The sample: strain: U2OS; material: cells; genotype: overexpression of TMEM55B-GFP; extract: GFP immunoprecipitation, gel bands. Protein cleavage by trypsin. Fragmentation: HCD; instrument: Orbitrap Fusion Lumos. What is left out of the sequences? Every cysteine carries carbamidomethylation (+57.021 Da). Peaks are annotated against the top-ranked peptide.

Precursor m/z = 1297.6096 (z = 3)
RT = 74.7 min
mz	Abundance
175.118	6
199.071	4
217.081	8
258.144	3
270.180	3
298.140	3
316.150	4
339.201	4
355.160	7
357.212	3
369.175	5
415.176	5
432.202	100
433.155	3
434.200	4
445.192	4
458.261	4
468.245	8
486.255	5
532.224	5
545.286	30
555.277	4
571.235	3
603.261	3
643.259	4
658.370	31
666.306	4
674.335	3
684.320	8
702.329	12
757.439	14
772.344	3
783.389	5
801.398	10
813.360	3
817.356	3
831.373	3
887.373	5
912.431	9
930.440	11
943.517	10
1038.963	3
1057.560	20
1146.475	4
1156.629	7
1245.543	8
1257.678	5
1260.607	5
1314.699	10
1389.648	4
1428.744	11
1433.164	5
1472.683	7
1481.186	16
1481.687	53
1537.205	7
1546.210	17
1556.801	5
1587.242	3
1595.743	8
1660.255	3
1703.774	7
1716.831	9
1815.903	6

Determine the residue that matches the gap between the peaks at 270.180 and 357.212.
The separation is 87.032, consistent with serine (S) at residue mass 87.032.

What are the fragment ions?
y1 at 175.118, y3 at 432.202, y4 at 545.286, y5 at 658.370, y6 at 757.439, y7 at 943.517, y8 at 1057.560, y9 at 1156.629, y10 at 1257.678, y11 at 1314.699, y12 at 1428.744, y13 at 1556.801, y14 at 1716.831, y15 at 1815.903, y25^2+ at 1481.186, b3 at 270.180, b4 at 357.212, b5 at 486.255, b7 at 702.329, b8 at 801.398, b9 at 930.440, y3-NH3 at 415.176, y25-NH3^2+ at 1472.683, y26-NH3^2+ at 1537.205, b4-H2O at 339.201, b5-H2O at 468.245, b6-H2O at 555.277, b7-H2O at 684.320, b8-H2O at 783.389, b9-H2O at 912.431, a5 at 458.261, a7 at 674.335, internal-SE-H2O at 199.071, internal-SE at 217.081, internal-GLS at 258.144, internal-SEV-H2O at 298.140, internal-SEV at 316.150, internal-SESE at 433.155, internal-ESEV at 445.192, y25^2+ M+1 at 1481.687

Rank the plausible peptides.
VGLSESEVEPSEENSKDCVVCQNGTVNWVLLPCR 0.99

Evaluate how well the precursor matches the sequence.
m/z calculated: 1297.6046. Resulting error: +3.8 ppm.

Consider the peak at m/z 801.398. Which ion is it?
What appears at m/z 801.398 is b8, namely the first 8 residues (VGLSESEV), charge 1+.

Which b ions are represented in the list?
b3, b4, b5, b7, b8 and b9.

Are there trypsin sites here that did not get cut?
After K16; 1 in total.